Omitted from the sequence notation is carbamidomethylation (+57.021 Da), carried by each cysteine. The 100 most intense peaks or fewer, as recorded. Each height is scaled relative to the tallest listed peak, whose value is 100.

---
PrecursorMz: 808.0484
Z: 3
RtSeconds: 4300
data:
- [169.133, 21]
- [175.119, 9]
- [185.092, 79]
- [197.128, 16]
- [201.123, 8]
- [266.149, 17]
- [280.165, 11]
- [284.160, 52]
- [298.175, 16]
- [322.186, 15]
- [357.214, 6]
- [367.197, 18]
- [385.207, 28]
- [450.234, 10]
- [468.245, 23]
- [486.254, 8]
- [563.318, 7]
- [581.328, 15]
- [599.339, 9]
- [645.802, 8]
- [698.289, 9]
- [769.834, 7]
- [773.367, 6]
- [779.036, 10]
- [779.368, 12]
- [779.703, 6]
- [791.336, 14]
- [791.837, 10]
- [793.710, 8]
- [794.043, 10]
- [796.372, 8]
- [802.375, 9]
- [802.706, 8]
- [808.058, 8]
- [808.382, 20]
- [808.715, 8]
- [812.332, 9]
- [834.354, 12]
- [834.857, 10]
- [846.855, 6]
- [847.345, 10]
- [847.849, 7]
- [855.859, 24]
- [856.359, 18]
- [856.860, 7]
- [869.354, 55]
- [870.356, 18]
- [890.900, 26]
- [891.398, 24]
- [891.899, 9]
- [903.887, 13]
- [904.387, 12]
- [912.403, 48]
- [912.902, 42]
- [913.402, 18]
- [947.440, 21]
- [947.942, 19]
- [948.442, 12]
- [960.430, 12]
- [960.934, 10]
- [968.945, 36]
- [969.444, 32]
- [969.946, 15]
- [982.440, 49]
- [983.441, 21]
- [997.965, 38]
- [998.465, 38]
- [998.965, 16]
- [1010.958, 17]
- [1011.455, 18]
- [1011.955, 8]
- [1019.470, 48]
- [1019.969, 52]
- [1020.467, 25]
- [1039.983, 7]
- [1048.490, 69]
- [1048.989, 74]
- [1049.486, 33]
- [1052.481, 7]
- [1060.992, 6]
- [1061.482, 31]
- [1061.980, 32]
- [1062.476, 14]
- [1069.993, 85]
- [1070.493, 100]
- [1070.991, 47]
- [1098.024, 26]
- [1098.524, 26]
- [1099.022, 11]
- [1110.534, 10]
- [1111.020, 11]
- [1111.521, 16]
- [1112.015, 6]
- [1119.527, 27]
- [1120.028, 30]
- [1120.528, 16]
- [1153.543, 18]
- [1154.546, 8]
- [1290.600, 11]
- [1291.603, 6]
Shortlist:
#1 SPVTTLLECMHK[+43.0058]LGNSCEFR	fairly high, 90%
Mods: carbamylation on K12
Calculated mass: 2421.1239 Da
Precursor error: -0.2 ppm
Bond coverage: 16 of 19
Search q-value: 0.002
Species: Homo sapiens
Observed mass: 2421.123 Da
Residues whose order the peaks leave open: C9-M10, S16-E18
Ions assigned:
int PV-CO 169.133
y1 175.119
b2 185.092
int PV 197.128
int VT 201.123
b3-H2O 266.149
int PVT-H2O 280.165
b3 284.160
int PVT 298.175
y2 322.186
a4 357.214
b4-H2O 367.197
b4 385.207
b5-H2O 468.245
b5 486.254
b6-H2O 581.328
b6 599.339
y10²⁺ 645.802
y5 698.289
y19³⁺ 779.036
y19³⁺ 13C 779.368
y19³⁺ 13C2 779.703
y12²⁺ 791.336
y12²⁺ 13C 791.837
precursor-NH3³⁺ 802.375
precursor-NH3³⁺ 13C 802.706
y6 812.332
y13-H2O²⁺ 846.855
y13-NH3²⁺ 847.345
y13-NH3²⁺ 13C 847.849
y13²⁺ 855.859
y13²⁺ 13C 856.359
y13²⁺ 13C2 856.860
y7 869.354
y7 13C 870.356
y14-NH3²⁺ 903.887
y14-NH3²⁺ 13C 904.387
y14²⁺ 912.403
y14²⁺ 13C 912.902
y14²⁺ 13C2 913.402
y15-NH3²⁺ 960.430
y15-NH3²⁺ 13C 960.934
y15²⁺ 968.945
y15²⁺ 13C 969.444
y15²⁺ 13C2 969.946
y8 982.440
y8 13C 983.441
y16-NH3²⁺ 1010.958
y16-NH3²⁺ 13C 1011.455
y16-NH3²⁺ 13C2 1011.955
y16²⁺ 1019.470
y16²⁺ 13C 1019.969
y16²⁺ 13C2 1020.467
y17-H2O²⁺ 1060.992
y17-NH3²⁺ 1061.482
y17-NH3²⁺ 13C 1061.980
y17-NH3²⁺ 13C2 1062.476
y17²⁺ 1069.993
y17²⁺ 13C 1070.493
y17²⁺ 13C2 1070.991
y18-NH3²⁺ 1111.020
y18-NH3²⁺ 13C 1111.521
y18-NH3²⁺ 13C2 1112.015
y18²⁺ 1119.527
y18²⁺ 13C 1120.028
y18²⁺ 13C2 1120.528
y9 1153.543
y9 13C 1154.546
y10 1290.600
y10 13C 1291.603

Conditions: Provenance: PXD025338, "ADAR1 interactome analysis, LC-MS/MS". Species sampled: Homo sapiens. Sample details: strain: HEK-293T; material: cells. Enzyme used for proteolysis: trypsin. Run on Q Exactive, fragmented with HCD.